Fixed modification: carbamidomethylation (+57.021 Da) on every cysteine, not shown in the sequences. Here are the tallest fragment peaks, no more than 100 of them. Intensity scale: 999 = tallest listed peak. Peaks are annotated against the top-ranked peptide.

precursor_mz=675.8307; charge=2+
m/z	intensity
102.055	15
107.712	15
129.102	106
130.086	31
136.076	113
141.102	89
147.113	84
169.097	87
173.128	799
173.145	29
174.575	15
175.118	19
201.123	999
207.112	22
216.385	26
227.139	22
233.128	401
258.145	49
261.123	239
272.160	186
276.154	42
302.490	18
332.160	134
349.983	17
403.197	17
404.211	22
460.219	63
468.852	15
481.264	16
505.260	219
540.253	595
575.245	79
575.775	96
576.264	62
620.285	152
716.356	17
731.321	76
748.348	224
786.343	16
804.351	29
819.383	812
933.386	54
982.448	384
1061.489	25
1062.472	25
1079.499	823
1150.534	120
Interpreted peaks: 201.12 is b2, 1079.50 is y9, 819.38 is y7, 173.13 is a2, 540.25 is y9^2, 233.13 is internal PY-CO, 982.45 is y8, 261.12 is internal PY, 748.35 is y6, 505.26 is y4, 272.16 is b3, 620.29 is y5, 332.16 is internal APY, 1150.53 is y10, 136.08 is Imm-Y, 129.10 is y1-H2O, 575.78 is y10^2, 141.10 is internal AP-CO, 169.10 is internal AP, 147.11 is y1, 575.25 is internal PYAQD, 731.32 is y6-NH3, 460.22 is internal PYAQ, 258.15 is y2-H2O, 276.15 is y2, 130.09 is y1-NH3, 1061.49 is y9-H2O, 1062.47 is y9-NH3, 404.21 is y3, 403.20 is internal APYA, 102.06 is Imm-E
Interpretation: SLAPYAQDTQEK
Match confidence: 0.99
Competing matches: none in contention
PTMs: none
Elemental formula: C58H91N15O22
Precursor mass error: +0.4 ppm
From protein: Apolipoprotein A-IV (APOA4, P06727)
Protein positions: 222-233
Taxon: Homo sapiens

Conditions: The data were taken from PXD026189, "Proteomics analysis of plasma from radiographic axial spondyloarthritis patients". This sample is of Homo sapiens origin. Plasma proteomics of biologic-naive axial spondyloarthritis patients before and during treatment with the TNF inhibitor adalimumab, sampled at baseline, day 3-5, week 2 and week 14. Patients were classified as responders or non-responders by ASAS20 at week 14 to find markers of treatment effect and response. Sample conditions: material: depleted plasma; treatment: adalimumab; clinical group: axial spondyloarthritis, non-responder. Enzyme: trypsin. Source instrument: Q Exactive HF.